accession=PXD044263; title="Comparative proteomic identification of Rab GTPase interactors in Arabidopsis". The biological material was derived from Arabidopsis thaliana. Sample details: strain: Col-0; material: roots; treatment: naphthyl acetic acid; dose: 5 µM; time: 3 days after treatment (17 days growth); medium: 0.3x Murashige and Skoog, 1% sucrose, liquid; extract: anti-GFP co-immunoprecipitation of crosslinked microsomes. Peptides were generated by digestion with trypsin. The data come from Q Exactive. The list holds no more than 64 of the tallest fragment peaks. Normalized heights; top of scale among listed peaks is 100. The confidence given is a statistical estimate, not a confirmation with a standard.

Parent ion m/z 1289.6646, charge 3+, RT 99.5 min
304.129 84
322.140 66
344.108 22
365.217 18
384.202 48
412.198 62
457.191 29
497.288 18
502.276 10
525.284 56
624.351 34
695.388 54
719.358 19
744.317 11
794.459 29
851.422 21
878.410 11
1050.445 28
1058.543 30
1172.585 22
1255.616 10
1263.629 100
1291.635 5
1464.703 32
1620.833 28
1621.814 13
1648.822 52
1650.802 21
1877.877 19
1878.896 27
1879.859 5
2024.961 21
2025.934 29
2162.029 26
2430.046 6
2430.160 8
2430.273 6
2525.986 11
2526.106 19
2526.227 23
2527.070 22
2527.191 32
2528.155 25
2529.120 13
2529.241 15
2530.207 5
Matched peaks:
- b3-H2O, 304.129
- b3, 322.140
- internal-PPAV, 365.217
- internal-VHF, 384.202
- internal-PAGW, 412.198
- internal-PPAVH, 502.276
- internal-PAGWI, 525.284
- internal-PAGWIV, 624.351
- y5, 719.358
- y8, 1058.543
- y9, 1172.585
- y21++, 1263.629
- y11, 1464.703
- y13, 1648.822
- y15, 1877.877
- y15 iso1, 1878.896
- y16, 2024.961
- y17, 2162.029
- y21, 2526.227
Candidates, best first:
- GYTIPAGWIVAVIPPAVHFNDAIYENPLEFNPWR: 90%
Modifications: none
Elemental formula: C186H264N44O47
Monoisotopic mass: 3865.9621 Da
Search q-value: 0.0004
Observed mass: 3865.972 Da